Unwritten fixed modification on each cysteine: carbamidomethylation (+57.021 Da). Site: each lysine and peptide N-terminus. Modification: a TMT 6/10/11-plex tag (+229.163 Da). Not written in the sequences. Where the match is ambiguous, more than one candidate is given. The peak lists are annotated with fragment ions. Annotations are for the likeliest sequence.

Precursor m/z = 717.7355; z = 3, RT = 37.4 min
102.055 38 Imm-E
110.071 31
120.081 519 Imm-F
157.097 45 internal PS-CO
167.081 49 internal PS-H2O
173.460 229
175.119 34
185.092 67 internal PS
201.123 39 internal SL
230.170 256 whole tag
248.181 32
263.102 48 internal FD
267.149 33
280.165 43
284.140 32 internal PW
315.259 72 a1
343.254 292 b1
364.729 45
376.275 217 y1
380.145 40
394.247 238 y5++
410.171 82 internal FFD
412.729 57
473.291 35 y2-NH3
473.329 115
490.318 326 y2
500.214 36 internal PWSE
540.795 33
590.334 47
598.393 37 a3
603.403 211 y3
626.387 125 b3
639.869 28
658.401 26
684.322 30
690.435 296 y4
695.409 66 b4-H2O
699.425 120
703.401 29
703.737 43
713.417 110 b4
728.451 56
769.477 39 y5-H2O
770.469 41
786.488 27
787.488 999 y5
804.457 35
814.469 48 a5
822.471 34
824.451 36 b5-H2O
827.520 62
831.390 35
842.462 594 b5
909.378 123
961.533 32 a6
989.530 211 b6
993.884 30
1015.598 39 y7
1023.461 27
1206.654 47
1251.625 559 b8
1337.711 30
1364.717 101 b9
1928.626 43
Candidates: {"IPWSEFFDLPSLNK": "99%"}
Modified residues: only the fixed ones
Share of listed intensity explained: 79%
Bonds covered: 12 of 13
Source protein: GDP-fucose protein O-fucosyltransferase 2 (POFUT2, Q9Y2G5)
Residues the ladder does not order: P2-W3

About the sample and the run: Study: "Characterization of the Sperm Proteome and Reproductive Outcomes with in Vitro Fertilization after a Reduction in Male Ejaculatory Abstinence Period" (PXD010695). The biological material was derived from Homo sapiens. Recorded for this sample: material: sperm from semen; clinical group: normal. Protease for the digest: trypsin. Fragment spectra were generated by HCD and measured on Orbitrap Fusion.